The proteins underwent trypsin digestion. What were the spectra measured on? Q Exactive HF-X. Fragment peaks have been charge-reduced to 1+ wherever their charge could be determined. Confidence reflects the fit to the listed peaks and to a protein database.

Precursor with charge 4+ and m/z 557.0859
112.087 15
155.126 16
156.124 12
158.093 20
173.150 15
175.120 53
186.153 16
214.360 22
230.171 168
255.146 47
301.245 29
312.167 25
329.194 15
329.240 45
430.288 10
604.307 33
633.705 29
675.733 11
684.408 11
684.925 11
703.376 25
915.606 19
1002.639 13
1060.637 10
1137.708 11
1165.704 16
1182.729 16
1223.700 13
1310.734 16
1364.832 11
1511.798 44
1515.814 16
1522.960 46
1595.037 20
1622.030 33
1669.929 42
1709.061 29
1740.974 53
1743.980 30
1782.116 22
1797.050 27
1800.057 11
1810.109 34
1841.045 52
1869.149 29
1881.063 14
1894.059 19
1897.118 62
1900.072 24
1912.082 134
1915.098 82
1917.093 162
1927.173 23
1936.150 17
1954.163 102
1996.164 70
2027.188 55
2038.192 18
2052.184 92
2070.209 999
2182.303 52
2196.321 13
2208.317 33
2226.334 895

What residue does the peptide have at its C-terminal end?
R, that is, arginine.

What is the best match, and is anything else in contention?
[TMT6plex]-VTQK[TMT6plex]SYK[TMT6plex]VSTSGPR
Chance of being right: 0.99

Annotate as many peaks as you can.
whole tag 230.171, b12 1954.163, y1 175.120, y2-NH3 255.146, b7 1522.960, b1 329.240, b10 1810.109, y6 604.307, b8 1622.030, a1 301.245, b9 1709.061, y3-NH3 312.167, y7 703.376, a10 1782.116, y1-NH3 158.093, b4 915.606, b12-H2O 1936.150, y10 1310.734, b6 1165.704, y3 329.194, immonium R-NH3 112.087, y9 1223.700, b5 1002.639, b13^3 684.408, a6 1137.708, y8 1060.637, b2 430.288

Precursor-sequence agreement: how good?
The m/z should be 557.0860 in theory, so the error is -0.1 ppm.

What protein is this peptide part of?
Keratin, type II cytoskeletal 8 (KRT8, P05787), residues 5 to 18.

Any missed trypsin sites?
Missed sites: 2, after K4 and K7.

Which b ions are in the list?
b1, b2, b4, b5, b6, b7, b8, b9, b10, b12 and b13.